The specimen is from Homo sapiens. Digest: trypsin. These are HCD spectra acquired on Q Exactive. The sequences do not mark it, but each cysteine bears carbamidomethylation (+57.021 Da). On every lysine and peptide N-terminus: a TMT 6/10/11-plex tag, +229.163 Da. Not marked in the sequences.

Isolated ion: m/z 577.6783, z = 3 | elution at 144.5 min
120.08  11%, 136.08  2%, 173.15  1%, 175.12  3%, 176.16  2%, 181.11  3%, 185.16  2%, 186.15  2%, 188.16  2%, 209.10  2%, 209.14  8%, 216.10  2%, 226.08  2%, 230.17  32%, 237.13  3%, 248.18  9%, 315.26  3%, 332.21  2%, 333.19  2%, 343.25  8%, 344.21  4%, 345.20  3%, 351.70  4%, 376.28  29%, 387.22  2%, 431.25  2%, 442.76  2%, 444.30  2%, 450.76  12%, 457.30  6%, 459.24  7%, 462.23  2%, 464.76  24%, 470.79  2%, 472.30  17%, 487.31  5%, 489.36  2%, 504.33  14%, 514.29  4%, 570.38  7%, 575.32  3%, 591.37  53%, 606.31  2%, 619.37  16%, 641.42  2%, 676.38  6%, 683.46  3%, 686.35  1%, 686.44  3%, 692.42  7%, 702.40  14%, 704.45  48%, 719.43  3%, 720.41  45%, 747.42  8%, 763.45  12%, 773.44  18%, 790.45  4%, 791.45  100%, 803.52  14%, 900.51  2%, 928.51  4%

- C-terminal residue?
  That is lysine (K).

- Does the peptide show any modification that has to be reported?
  No, there is none to report.

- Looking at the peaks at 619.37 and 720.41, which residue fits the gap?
  The step is 101.04; threonine (T) has residue mass 101.05 and matches it.

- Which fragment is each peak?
  376.28 y1 +K
504.33 y2 +Q
591.37 y3 +S
704.45 y4 +L
803.52 y5 +V
470.79 y6(2+) +H
343.25 b1 +L
472.30 b2 +E
619.37 b3 +F
720.41 b4 +T
791.45 b5 +A
928.51 b6 +H
464.76 b6(2+)
514.29 b7(2+) +V
487.31 y2-NH3
686.44 y4-H2O
344.21 y4-NH3(2+)
702.40 b4-H2O
773.44 b5-H2O
315.26 a1
444.30 a2
692.42 a4
763.45 a5
900.51 a6
181.11 internal AH-CO
209.10 internal AH
209.14 internal HV-CO
216.10 internal SQ
237.13 internal HV
120.08 Imm-F
230.17 intact tag

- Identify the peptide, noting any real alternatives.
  {"LEFTAHVLSQK": "99%"}
Further peaks fit a co-eluting peptide: NILLTNEQLESAR/3 at m/z 577.33, with y1 175.12, y3 333.19, b2 457.30, y4 462.23, b3 570.38, y5 575.32, b4 683.46